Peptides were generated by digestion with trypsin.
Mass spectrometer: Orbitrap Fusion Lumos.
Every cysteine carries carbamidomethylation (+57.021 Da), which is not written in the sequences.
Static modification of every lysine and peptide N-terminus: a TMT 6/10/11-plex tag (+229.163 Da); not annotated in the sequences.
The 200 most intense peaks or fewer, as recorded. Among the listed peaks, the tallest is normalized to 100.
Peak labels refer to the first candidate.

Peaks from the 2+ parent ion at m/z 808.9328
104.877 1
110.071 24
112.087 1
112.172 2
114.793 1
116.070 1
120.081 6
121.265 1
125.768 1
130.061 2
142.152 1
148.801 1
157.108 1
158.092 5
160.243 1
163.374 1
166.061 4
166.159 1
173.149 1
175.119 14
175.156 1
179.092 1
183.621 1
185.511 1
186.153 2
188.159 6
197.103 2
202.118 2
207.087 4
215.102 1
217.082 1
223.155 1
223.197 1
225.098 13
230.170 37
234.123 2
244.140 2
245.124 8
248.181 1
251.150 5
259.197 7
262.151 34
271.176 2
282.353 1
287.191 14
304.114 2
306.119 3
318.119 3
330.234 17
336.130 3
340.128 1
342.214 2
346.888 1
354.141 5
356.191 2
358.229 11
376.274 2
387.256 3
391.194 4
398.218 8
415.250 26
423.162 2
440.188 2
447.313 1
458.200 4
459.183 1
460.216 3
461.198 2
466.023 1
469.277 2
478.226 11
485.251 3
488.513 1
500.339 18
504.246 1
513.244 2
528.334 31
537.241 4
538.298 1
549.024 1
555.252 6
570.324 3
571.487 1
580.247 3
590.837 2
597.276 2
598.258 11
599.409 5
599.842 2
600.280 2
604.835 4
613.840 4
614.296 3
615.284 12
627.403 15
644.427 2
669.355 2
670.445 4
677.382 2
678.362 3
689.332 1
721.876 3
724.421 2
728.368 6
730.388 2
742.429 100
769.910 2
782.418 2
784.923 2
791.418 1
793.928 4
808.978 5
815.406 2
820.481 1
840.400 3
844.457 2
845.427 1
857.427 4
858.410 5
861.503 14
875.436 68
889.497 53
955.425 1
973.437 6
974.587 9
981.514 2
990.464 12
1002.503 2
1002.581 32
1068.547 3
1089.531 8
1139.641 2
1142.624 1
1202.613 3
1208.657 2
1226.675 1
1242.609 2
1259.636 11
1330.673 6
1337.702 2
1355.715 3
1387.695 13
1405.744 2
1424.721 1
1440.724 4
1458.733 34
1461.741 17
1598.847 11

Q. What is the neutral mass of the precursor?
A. From (m/z − 1.00728) × 2 we get 1615.851 Da.

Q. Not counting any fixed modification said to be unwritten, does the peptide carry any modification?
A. The answer is no.

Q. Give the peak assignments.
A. 175.119 = y1 +R | 262.151 = y2 +S | 391.194 = y3 +E | 478.226 = y4 +S | 615.284 = y5 +H | 728.368 = y6 +I | 875.436 = y7 +F | 990.464 = y8 +D | 1089.531 = y9 +V | 1202.613 = y10 +L | 1259.636 = y11 +G | 1330.673 = y12 +A | 287.191 = b1 +G | 358.229 = b2 +A | 415.250 = b3 +G | 528.334 = b4 +L | 627.403 = b5 +V | 742.429 = b6 +D | 889.497 = b7 +F | 1002.581 = b8 +I | 1139.641 = b9 +H | 570.324 = b9++ | 1226.675 = b10 +S | 613.840 = b10++ | 1355.715 = b11 +E | 678.362 = b11++ | 721.876 = b12++ +S | 157.108 = y1-H2O | 158.092 = y1-NH3 | 244.140 = y2-H2O | 245.124 = y2-NH3 | 460.216 = y4-H2O | 461.198 = y4-NH3 | 597.276 = y5-H2O | 598.258 = y5-NH3 | 857.427 = y7-H2O | 858.410 = y7-NH3 | 973.437 = y8-NH3 | 1242.609 = y11-NH3 | 724.421 = b6-H2O | 1208.657 = b10-H2O | 604.835 = b10-H2O++ | 1337.702 = b11-H2O | 669.355 = b11-H2O++ | 259.197 = a1 | 330.234 = a2 | 387.256 = a3 | 500.339 = a4 | 599.409 = a5 | 861.503 = a7 | 974.587 = a8 | 197.103 = internal HS-CO | 207.087 = internal HS-H2O | 215.102 = internal VD | 217.082 = internal SE | 223.155 = internal IH-CO | 225.098 = internal HS | 251.150 = internal IH | 304.114 = internal SES | 336.130 = internal HSE-H2O | 354.141 = internal HSE | 398.218 = internal FIH | 485.251 = internal FIHS | 513.244 = internal DFIH | 110.071 = imm. H | 112.087 = imm. R-NH3 | 120.081 = imm. F | 230.170 = cleaved tag

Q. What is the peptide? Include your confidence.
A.
1. GAGLVDFIHSESR - 0.99